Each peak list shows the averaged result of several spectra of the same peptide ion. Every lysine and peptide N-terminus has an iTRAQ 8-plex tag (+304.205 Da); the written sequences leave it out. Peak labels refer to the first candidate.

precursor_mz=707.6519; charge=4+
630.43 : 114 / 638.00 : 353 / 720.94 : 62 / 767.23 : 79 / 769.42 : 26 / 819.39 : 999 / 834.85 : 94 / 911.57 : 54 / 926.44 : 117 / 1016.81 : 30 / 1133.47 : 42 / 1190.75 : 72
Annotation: 638.00 = y5^2, 819.39 = y8^2, 926.44 = y10^2, 1190.75 = b9, 720.94 = b11^2, 834.85 = b13^2, 630.43 = b10-18^2
Peptide: VADGVTETISYLDKFEK
Match confidence: 0.60
Lower-ranked matches: something unlisted - 0.40

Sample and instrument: The biological material was derived from Arabidopsis thaliana. Fragmentation = CID. Fragment masses are of low resolution, good to about 0.5 m/z.